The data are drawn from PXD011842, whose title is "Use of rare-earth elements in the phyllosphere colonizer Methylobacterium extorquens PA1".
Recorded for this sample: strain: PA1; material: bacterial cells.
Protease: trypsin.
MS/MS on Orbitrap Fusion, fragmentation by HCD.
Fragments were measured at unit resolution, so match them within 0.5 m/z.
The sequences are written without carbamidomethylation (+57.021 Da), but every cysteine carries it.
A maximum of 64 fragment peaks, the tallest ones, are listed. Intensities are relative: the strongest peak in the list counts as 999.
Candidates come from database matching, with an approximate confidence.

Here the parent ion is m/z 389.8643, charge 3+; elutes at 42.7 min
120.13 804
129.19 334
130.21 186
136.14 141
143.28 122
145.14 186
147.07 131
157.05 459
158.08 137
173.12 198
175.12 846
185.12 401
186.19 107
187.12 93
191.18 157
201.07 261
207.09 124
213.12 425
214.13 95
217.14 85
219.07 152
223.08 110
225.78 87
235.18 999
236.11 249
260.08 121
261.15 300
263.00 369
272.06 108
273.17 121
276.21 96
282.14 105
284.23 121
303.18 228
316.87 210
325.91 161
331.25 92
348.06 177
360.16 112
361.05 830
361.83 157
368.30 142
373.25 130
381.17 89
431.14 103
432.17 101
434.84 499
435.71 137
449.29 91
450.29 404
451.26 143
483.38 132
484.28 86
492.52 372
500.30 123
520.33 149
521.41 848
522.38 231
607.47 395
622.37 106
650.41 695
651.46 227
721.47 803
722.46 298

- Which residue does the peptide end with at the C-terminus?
  Arginine (R).

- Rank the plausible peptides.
  SPDFAEAFKR
P(correct): 0.99

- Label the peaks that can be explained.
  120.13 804 imm. F
129.19 334 unknown
130.21 186 unknown
136.14 141 unknown
143.28 122 unknown
145.14 186 unknown
147.07 131 unknown
157.05 459 a2 or y1-H2O
158.08 137 unknown
173.12 198 unknown
175.12 846 y1
185.12 401 b2
186.19 107 unknown
187.12 93 unknown
191.18 157 unknown
201.07 261 unknown
207.09 124 unknown
213.12 425 unknown
214.13 95 unknown
217.14 85 unknown
219.07 152 unknown
223.08 110 unknown
225.78 87 y3 2+
235.18 999 unknown
236.11 249 unknown
260.08 121 unknown
261.15 300 y4 2+
263.00 369 unknown
272.06 108 unknown
273.17 121 unknown
276.21 96 unknown
282.14 105 b3-H2O
284.23 121 unknown
303.18 228 y2
316.87 210 unknown
325.91 161 y5 2+
331.25 92 unknown
348.06 177 unknown
360.16 112 unknown
361.05 830 y9 3+ or y6 2+
361.83 157 unknown
368.30 142 unknown
373.25 130 unknown
381.17 89 unknown
431.14 103 unknown
432.17 101 unknown
434.84 499 y7 2+
435.71 137 unknown
449.29 91 unknown
450.29 404 y3
451.26 143 y3 13C
483.38 132 unknown
484.28 86 unknown
492.52 372 y8 2+
500.30 123 unknown
520.33 149 unknown
521.41 848 y4
522.38 231 y4 13C
607.47 395 unknown
622.37 106 unknown
650.41 695 y5
651.46 227 y5 13C
721.47 803 y6
722.46 298 y6 13C

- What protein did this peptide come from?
  Histidinol dehydrogenase (hisD, A0AAX3WNW1), residues 8 to 17.

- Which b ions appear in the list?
  b2.